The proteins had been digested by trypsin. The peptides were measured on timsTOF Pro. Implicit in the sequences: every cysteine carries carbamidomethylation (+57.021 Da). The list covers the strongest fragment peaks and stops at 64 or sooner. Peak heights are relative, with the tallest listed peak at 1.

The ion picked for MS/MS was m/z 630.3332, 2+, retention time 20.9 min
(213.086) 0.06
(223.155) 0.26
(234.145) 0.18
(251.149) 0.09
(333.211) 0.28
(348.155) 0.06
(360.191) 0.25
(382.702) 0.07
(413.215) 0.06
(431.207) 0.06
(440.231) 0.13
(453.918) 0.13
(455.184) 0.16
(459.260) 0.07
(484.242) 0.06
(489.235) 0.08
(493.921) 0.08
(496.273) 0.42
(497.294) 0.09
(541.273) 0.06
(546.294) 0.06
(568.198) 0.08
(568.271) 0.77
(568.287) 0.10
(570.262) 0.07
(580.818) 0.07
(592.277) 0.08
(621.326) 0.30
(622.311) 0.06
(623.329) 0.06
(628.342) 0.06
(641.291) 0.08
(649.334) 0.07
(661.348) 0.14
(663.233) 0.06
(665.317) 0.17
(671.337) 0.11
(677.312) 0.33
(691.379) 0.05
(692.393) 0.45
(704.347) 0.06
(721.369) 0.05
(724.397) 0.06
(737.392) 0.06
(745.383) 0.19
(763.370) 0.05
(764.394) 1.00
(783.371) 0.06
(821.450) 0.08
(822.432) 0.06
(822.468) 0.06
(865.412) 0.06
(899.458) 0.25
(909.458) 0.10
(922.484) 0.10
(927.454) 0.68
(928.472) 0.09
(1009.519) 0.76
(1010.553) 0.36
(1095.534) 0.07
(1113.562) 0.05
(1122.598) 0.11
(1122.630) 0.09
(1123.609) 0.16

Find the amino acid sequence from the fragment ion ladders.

The neutral mass calculated from the precursor m/z 630.3332 and charge 2+ is 1258.652 Da.

Take water plus a proton (19.018) as the start and read the y series from the C-terminus:
y2 234.145: +215.127 = a gap that fits K + S (order open)
y3 333.211: +99.066 = V
y4 496.273: +163.062 = Y
y6 692.393: +196.120 = a gap that fits P + V (order open)
y7 821.450: +129.057 = E
y8 922.484: +101.034 = T
y9 1009.519: +87.035 = S
y10 1122.598: +113.079 = L/I
Last y ion to whole peptide (MH+): 137.06 = H

b ions, from the N-terminus, starting at a proton (1.007):
b2 251.149: +250.142 = a gap that fits H + L/I (order open)
b 568.271: +317.122 = a gap that fits M + W (order open)
b 665.317: +97.046 = P
b 764.394: +99.077 = V
b 927.454: +163.060 = Y
b 1113.562: +186.108 = a gap that fits S + V (order open)
Going from the last b ion to the whole peptide (MH+ minus water): 128.09 = K

Across the two ladders, b 1113.562 to the complement of y 234.145: 87.04 = S

The matched peptide reads HLSTEPVYVSK and has a calculated mass of 1258.656 Da. These steps cannot tell L from I.

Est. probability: 0.99
Peak labels: 764.394 is b7, 568.271 is b5, 1009.519 is y9, 927.454 is b8, 692.393 is y6, 496.273 is y4, 621.326 is parent-H2O 2+, 333.211 is y3, 223.155 is a2, 360.191 is internal PVY, 899.458 is a8, 234.145 is y2, 665.317 is b6, 1122.598 is y10, 909.458 is b8-H2O, 922.484 is y8, 251.149 is b2, 821.450 is y7, 489.235 is internal EPVY, 382.702 is b7 2+, 459.260 is internal PVYV, 1095.534 is b10-H2O, 546.294 is internal PVYVS, 1113.562 is b10